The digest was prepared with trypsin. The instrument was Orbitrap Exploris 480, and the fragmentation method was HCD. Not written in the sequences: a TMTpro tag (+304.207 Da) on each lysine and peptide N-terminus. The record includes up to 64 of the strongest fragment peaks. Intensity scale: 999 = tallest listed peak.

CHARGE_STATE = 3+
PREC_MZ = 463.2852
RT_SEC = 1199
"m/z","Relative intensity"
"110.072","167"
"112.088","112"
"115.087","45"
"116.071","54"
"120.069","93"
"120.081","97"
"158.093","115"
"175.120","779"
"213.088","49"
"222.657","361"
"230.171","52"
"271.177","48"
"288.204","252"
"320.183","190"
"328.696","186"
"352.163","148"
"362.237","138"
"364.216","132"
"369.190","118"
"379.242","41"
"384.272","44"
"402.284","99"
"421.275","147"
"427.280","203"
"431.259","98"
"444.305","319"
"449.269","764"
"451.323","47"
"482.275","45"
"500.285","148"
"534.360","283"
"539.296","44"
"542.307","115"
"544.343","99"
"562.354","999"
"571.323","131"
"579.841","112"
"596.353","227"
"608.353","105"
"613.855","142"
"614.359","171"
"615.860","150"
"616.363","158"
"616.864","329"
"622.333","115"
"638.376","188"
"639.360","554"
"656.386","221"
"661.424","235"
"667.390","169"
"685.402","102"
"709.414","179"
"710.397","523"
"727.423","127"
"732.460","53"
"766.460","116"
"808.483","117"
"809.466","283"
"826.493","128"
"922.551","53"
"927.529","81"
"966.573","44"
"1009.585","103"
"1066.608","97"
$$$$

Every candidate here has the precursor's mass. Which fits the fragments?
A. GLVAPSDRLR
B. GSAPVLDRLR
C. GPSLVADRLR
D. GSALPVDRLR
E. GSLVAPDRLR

Choose E, GSLVAPDRLR.

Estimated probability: 99%
Peaks accounted for: 562.354 = b3; 175.120 = y1; 449.269 = b2; 639.360 = y5-NH3; 710.397 = y6-NH3; 222.657 = y3++; 444.305 = y3; 534.360 = a3; 809.466 = y7-NH3; 288.204 = y2; 661.424 = b4; 656.386 = y5; 427.280 = y3-NH3; 320.183 = y5-NH3++; 638.376 = y5-H2O; 328.696 = y5++; 709.414 = y6-H2O; 421.275 = a2; 362.237 = b1; 364.216 = y6++; 826.493 = y7; 727.423 = y6; 369.190 = internal-PDR; 808.483 = y7-H2O; 542.307 = y4-NH3; 158.093 = y1-NH3; 112.088 = R-NH3 immonium; 1009.585 = y9-NH3; 544.343 = b3-H2O; 431.259 = b2-H2O; 732.460 = b5; 922.551 = y8-NH3; 213.088 = internal-PD; 271.177 = y2-NH3; 482.275 = internal-PDRL